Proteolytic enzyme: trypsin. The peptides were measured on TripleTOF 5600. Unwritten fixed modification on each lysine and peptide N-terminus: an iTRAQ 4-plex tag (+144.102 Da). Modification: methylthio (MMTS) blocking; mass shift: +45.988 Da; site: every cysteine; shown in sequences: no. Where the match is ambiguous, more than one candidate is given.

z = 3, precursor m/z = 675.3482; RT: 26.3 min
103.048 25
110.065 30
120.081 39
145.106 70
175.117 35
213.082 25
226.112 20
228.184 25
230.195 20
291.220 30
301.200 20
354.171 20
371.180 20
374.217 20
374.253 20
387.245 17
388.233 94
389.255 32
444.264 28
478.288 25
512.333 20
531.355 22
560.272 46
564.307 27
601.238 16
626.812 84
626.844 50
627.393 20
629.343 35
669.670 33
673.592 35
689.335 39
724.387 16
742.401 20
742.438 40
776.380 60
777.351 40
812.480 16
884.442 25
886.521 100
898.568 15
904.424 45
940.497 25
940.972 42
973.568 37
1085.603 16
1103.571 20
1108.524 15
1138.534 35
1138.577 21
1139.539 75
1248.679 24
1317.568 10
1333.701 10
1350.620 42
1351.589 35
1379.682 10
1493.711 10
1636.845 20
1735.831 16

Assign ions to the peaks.
- 175.117: y1
- 388.233: y3
- 560.272: y5
- 689.335: y6
- 904.424: y8
- 1138.534: y10
- 1350.620: y12
- 886.521: b6
- 973.568: b7
- 1248.679: b9
- 1636.845: b13
- 478.288: b7-H2O^2
- 724.387: b11-NH3^2
- 230.195: a1
- 374.253: a3
- 669.670: precursor-NH3^3
- 120.081: imm(F)

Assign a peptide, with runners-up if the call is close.
LGSKPDSFQSEGDNVR (0.99)

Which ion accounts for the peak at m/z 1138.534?
At m/z 1138.534 the ion is y10, which denotes the last 10 residues (SFQSEGDNVR), charge 1+.

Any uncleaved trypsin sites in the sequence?
Missed sites: 0.